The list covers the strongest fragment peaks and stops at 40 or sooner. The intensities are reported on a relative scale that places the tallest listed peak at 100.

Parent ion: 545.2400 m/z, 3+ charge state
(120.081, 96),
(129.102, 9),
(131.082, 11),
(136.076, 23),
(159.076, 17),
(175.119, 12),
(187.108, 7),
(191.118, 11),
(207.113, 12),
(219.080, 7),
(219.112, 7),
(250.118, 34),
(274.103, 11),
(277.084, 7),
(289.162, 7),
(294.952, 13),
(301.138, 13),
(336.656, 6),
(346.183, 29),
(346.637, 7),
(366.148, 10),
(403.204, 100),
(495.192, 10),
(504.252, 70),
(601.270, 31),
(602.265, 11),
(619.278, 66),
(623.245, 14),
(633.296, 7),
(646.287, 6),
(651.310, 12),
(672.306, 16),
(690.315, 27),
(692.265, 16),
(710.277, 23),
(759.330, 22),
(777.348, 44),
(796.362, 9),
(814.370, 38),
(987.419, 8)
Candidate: FAM[Oxidation]EQSFSADTGGGGR
ID confidence: 90%
Not ruled out: none close
Modified residues: oxidation on M3
Theoretical neutral mass: 1632.6838 Da
Precursor mass error: +8.8 ppm
Share of listed intensity explained: 79%
Source protein: E3 ubiquitin-protein ligase UBR4 (UBR4, Q5T4S7)
Location: 4968-4983
Observed mass: 1632.698 Da
Explained peaks: [(175.119, "y1"), (289.162, "y3"), (346.183, "y4"), (403.204, "y5"), (504.252, "y6"), (619.278, "y7"), (690.315, "y8"), (777.348, "y9"), (219.112, "b2"), (366.148, "b3"), (495.192, "b4"), (623.245, "b5"), (710.277, "b6"), (601.270, "y7-H2O"), (301.138, "y7-H2O 2+"), (672.306, "y8-H2O"), (336.656, "y8-H2O 2+"), (759.330, "y9-H2O"), (646.287, "b6-CH4SO"), (692.265, "b6-H2O"), (191.118, "a2"), (131.082, "internal SA-CO"), (159.076, "internal SA"), (219.080, "internal AM[Oxidation]"), (274.103, "internal SAD"), (277.084, "internal M[Oxidation]E"), (120.081, "F immonium")]

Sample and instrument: The biological source of the sample is Homo sapiens. The digest was prepared with trypsin. Tandem mass spectra were obtained by HCD.